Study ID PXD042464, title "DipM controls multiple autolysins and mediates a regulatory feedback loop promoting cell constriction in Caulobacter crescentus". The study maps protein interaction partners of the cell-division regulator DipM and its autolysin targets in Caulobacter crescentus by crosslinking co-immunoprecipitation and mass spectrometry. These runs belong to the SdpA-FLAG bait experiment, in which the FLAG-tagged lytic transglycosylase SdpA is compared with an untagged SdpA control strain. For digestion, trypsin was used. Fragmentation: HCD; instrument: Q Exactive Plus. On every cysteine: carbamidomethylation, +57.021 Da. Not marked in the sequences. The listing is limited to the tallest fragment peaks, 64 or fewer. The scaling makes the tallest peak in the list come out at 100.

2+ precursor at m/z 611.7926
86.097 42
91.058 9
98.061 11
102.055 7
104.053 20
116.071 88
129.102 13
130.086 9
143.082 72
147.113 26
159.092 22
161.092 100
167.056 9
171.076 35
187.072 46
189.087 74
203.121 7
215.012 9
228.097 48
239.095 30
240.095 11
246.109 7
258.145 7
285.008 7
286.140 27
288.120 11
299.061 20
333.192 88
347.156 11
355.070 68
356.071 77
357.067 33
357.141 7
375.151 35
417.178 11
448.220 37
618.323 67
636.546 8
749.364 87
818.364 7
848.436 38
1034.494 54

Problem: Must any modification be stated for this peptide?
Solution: None to report.

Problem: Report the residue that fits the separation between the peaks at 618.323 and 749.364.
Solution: The spacing comes out at 131.041. That corresponds to methionine (M), residue mass 131.040.

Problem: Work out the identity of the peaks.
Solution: 86.097 (L/I immonium); 102.055 (E immonium); 104.053 (M immonium); 129.102 (y1-H2O); 130.086 (y1-NH3); 147.113 (y1); 159.092 (W immonium); 161.092 (a2); 171.076 (b2-H2O); 187.072 (internal GE); 189.087 (b2); 228.097 (b3-H2O); 246.109 (b3); 286.140 (internal GEV); 288.120 (internal TGE); 333.192 (y2); 347.156 (a4); 357.141 (b4-H2O); 375.151 (b4); 417.178 (internal GEVM); 448.220 (y3); 618.323 (y5); 749.364 (y6); 848.436 (y7); 1034.494 (y9)

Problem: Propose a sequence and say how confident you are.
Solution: STGEVMGLDWK
Match confidence: 0.99
Could also be: none

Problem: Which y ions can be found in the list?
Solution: y1, y2, y3, y5, y6, y7 and y9.

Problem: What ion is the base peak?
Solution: It is a2 at m/z 161.092: the first 2 residues (ST), charge 1+, minus CO.

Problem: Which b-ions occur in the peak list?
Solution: b2, b3 and b4.

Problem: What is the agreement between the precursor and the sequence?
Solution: Computed m/z 611.7923, giving +0.6 ppm error.